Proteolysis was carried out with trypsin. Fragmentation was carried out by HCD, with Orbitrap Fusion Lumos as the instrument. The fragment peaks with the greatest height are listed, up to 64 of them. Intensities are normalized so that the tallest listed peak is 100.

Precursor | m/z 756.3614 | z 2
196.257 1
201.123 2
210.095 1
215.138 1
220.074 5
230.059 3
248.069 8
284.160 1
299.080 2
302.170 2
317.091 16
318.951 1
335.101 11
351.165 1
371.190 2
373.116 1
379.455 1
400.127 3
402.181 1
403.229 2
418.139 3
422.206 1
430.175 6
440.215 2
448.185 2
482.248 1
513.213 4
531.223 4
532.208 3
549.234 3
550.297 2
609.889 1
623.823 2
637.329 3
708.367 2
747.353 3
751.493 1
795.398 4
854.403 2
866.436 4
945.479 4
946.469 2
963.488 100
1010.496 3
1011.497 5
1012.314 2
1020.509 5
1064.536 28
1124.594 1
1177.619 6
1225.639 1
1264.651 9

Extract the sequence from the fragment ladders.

Precursor m/z 756.3614 at 2+ works out to 1510.708 Da neutral mass.

In the y series, reading runs from the C-terminus and begins at water plus a proton (19.018):
y? 403.229: +384.211 = a gap that this step does not resolve
y? 550.297: +147.068 = F
y? 637.329: +87.032 = S
y? 708.367: +71.038 = A
y? 795.398: +87.031 = S
y? 866.436: +71.038 = A
y? 963.488: +97.052 = P
y? 1064.536: +101.048 = T
y? 1177.619: +113.083 = L/I
y? 1264.651: +87.032 = S
From the final y ion to the whole peptide (MH+): 247.06 = a gap that fits C(+57.02) + S (order open)

b series read N-terminus first; origin at a proton (1.007):
b2 248.069: +247.062 = a gap that fits C(+57.02) + S (order open)
b3 335.101: +87.032 = S
b4 448.185: +113.084 = L/I
b5 549.234: +101.049 = T

Reading, N- to C-terminus: [247.062 Da]SLTPASASF[384.211 Da] (unresolved stretches are given as masses). L = Leu or Ile.

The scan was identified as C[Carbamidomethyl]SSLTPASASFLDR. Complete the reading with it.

247.062: C[Carbamidomethyl]S, 247.063 by calculation
384.211: LDR, 384.212 by calculation
Calculated mass 1510.709 Da; observed 1510.708 Da.

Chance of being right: 99%
Peak labels: 963.49: y9 | 1064.54: y10 | 317.09: b3-H2O | 335.10: b3 | 1264.65: y12 | 248.07: b2 | 1177.62: y11 | 430.18: b4-H2O | 220.07: a2 | 866.44: y8 | 795.40: y7 | 531.22: b5-H2O | 945.48: y9-H2O | 637.33: y5 | 230.06: b2-H2O | 549.23: b5 | 747.35: p-H2O 2+ | 708.37: y6 | 201.12: int. SL | 302.17: int. SLT | 403.23: y3 | 550.30: y4 | 946.47: y9-NH3 | 448.19: b4 | 623.82: y12-H2O 2+ | 215.14: int. LT | 482.25: y9 2+ | 284.16: int. SLT-H2O